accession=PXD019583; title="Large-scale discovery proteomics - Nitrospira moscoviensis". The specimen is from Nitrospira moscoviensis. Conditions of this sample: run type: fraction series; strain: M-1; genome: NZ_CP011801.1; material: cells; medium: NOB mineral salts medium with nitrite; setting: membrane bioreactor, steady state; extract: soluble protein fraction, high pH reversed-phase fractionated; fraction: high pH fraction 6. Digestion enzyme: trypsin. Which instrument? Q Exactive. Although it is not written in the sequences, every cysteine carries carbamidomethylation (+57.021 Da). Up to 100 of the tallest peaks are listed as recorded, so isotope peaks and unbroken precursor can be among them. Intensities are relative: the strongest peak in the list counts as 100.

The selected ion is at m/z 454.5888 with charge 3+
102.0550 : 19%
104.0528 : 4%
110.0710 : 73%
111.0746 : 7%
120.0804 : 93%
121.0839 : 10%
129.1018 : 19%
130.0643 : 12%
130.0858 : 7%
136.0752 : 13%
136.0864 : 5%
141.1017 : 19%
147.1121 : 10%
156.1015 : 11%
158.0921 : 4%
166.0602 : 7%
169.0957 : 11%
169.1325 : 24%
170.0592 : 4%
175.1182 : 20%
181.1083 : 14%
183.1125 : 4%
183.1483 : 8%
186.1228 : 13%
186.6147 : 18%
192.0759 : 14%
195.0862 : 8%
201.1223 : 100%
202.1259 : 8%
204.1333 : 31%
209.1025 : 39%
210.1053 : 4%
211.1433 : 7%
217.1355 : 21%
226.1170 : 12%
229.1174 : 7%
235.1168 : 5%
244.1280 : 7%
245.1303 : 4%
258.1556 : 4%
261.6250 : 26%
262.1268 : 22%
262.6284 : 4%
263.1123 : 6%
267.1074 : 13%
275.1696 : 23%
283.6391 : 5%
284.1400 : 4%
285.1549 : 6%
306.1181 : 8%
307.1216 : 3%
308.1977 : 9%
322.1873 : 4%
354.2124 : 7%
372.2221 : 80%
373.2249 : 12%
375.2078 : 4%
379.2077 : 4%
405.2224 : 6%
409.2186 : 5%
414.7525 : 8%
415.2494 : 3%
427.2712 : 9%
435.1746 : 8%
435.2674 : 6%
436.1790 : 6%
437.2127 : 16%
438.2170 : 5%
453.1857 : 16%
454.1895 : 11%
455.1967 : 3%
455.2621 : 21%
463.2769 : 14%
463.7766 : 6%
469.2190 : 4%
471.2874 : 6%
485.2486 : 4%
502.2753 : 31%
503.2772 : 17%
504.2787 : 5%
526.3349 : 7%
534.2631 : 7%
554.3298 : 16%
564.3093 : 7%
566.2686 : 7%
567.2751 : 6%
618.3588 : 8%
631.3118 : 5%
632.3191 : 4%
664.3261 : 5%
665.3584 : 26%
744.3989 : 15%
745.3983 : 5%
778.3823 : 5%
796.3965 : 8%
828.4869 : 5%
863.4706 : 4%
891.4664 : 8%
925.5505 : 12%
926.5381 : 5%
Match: DIAHPPLFVPAGK (prob. 0.99)
Modifications: none
Elemental formula: C65H100N16O16
Matched intensity: 62%
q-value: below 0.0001
From protein: HlyC/CorC family transporter (NITMOv2_2300, A0A0K2GCM9)
Protein positions: 267-279
Species: Nitrospira moscoviensis
Observed mass: 1360.745 Da
Residues the ladder does not order: D1-I2, A3-H4
Fragment matches:
m/z 110.0710: H immonium
m/z 111.0746: H immonium 13C
m/z 120.0804: F immonium
m/z 121.0839: F immonium 13C
m/z 129.1018: y1-H2O+
m/z 130.0858: y1-NH3+
m/z 141.1017: internal PA-CO
m/z 147.1121: y1+
m/z 169.0957: internal PA
m/z 181.1083: internal AH-CO
m/z 183.1483: internal PL-CO
m/z 186.1228: y2-H2O+
m/z 186.6147: y4++
m/z 201.1223: a2+
m/z 202.1259: a2+ 13C
m/z 204.1333: y2+
m/z 209.1025: internal AH
m/z 210.1053: internal AH 13C
m/z 211.1433: internal PL
m/z 226.1170: internal PAG
m/z 229.1174: b2+
m/z 235.1168: internal HP
m/z 275.1696: y3+
m/z 308.1977: internal PPL
m/z 322.1873: internal IAH
m/z 354.2124: y4-H2O+
m/z 372.2221: y4+
m/z 373.2249: y4+ 13C
m/z 409.2186: a4+
m/z 414.7525: y8++
m/z 437.2127: b4+
m/z 438.2170: b4+ 13C
m/z 455.2621: internal PPLF
m/z 463.2769: y9++
m/z 463.7766: y9++ 13C
m/z 471.2874: y5+
m/z 534.2631: b5+
m/z 554.3298: internal PPLFV
m/z 618.3588: y6+
m/z 631.3118: b6+
m/z 744.3989: b7+
m/z 745.3983: b7+ 13C
m/z 828.4869: y8+
m/z 863.4706: a8+
m/z 891.4664: b8+
m/z 925.5505: y9+